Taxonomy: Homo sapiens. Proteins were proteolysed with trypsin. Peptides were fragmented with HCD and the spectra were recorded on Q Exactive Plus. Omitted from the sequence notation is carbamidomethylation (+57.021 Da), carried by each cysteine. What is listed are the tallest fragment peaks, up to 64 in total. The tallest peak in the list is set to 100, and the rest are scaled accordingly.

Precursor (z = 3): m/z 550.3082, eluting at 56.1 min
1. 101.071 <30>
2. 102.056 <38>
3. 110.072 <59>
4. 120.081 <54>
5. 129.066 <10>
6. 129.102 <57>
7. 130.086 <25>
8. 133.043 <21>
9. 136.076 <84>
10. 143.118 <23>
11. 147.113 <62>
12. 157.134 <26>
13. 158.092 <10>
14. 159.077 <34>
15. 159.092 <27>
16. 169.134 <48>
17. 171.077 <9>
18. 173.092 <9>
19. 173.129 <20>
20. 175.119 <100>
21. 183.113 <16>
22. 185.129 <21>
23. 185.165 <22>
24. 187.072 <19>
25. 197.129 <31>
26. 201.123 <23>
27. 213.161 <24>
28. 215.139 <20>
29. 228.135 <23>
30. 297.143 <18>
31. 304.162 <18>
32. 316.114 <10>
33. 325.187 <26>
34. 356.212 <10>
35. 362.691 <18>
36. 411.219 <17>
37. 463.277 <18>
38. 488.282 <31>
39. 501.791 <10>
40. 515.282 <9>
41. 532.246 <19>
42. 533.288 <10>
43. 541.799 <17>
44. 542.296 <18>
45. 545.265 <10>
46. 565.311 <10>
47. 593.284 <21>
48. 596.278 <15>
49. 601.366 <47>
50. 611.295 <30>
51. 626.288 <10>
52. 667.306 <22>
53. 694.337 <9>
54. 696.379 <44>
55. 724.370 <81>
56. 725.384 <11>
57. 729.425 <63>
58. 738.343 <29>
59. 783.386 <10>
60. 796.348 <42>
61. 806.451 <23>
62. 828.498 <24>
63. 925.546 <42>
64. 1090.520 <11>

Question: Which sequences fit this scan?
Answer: {"RHETSLPVQLEALR": "near certain"}

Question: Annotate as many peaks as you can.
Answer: imm Q = 101.071, imm E = 102.056, imm H = 110.072, y1-NH3 = 158.092, y1 = 175.119, b5-H2O++ = 297.143, int. PVQ = 325.187, y6-H2O++ = 356.212, b6++ = 362.691, b7++ = 411.219, y8++ = 463.277, y4 = 488.282, b5-H2O = 593.284, y5 = 601.366, b5 = 611.295, a6 = 696.379, b6 = 724.370, y6 = 729.425, y7 = 828.498, y8 = 925.546